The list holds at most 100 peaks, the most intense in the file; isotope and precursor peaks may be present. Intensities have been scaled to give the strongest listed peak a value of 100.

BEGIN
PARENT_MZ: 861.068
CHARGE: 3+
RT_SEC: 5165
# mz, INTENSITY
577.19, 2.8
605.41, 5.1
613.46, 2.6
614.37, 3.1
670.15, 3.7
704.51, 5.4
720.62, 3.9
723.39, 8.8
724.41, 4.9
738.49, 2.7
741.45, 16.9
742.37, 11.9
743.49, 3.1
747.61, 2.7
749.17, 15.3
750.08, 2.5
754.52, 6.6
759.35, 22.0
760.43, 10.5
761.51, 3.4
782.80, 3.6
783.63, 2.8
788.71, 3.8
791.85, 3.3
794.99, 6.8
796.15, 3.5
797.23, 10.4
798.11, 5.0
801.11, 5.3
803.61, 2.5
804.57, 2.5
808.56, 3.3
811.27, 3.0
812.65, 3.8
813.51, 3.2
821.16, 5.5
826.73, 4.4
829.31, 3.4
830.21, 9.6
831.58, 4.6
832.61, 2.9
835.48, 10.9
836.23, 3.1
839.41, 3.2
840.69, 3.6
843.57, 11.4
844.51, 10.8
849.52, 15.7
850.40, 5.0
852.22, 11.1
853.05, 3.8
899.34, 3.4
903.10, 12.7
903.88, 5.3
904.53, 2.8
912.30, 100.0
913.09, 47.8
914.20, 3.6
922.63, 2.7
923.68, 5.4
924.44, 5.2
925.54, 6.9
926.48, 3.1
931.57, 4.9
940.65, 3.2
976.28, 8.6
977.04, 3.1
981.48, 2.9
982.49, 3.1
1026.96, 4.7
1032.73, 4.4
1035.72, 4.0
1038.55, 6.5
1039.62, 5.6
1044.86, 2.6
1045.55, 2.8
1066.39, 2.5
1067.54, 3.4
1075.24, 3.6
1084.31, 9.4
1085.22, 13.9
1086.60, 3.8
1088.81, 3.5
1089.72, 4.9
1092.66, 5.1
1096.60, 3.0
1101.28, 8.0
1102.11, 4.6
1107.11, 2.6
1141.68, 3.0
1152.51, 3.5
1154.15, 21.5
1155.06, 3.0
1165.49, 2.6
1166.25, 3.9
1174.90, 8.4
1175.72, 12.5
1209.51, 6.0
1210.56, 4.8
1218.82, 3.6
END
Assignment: LSTIDTQPTQGTEGGGGGGEDELFSK, probability 0.99
PTMs: none
Cleavages seen: 8 of 25
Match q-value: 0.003
Specificity: one end was not made by the enzyme
Order not fixed by the main ion series: L1-I4, D5-T6, P8-Q10, G11-G14, G18-F24, S25-K26
Assigned peaks: 912.30 y19 2+, 759.35 b7, 741.45 b7-H2O, 749.17 y16 2+, 903.10 y19-H2O 2+, 760.43 b7 isotope, 1084.31 y22 2+, 976.28 y20 2+, 1174.90 b24 2+, 1038.55 y10, 1152.51 y12, 981.48 y9

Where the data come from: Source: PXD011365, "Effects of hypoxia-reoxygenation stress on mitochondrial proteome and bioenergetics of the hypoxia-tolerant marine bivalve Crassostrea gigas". The sample is from Magallana gigas. Sample conditions: material: gill mitochondria; extract: phosphoprotein-enriched mitochondrial proteins. The protein sample was treated with trypsin for digestion. The data were collected using CID fragmentation. Fragment m/z values are accurate only to about 0.5.